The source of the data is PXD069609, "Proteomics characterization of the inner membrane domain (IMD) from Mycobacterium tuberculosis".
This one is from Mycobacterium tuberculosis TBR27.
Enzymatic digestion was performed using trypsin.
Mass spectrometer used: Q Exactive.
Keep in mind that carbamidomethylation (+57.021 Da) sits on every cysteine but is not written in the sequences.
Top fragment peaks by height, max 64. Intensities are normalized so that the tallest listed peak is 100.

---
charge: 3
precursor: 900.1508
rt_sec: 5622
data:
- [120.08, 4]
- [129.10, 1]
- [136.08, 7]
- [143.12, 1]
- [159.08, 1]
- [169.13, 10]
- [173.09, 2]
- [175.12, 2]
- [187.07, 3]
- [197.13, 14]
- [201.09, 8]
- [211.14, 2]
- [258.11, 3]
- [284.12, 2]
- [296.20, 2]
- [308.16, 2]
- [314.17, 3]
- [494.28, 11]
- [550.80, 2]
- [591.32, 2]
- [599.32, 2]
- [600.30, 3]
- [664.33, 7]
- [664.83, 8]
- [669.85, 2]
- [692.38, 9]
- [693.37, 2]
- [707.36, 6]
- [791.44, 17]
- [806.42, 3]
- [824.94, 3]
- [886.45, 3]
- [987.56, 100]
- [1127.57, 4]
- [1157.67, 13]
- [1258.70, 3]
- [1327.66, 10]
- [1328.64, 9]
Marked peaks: 159.08 = a2, 169.13 = int. PV-CO, 173.09 = int. AT, 175.12 = y1, 187.07 = b2, 197.13 = int. PV, 201.09 = int. EA, 211.14 = int. IP, 258.11 = b3, 296.20 = int. PVV, 314.17 = int. ELA, 494.28 = y9++, 591.32 = y5, 664.33 = b12++, 664.83 = b12++ isotope, 692.38 = y6, 791.44 = y7, 987.56 = y9, 1127.57 = b10, 1157.67 = y11, 1258.70 = y12, 1327.66 = b12, 1328.64 = b12 isotope
Candidate peptides:
- GEATEQLRELAELTGIPVVTTLMAR: probable
Modifications: none | Calculated monoisotopic mass: 2697.4371 Da | Bonds covered: 11 of 24 | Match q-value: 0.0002 | From protein: Acetolactate synthase large subunit IlvB1 (ilvB1, P9WG41) | Taxon: Mycobacterium tuberculosis | Neutral mass: 2697.431 Da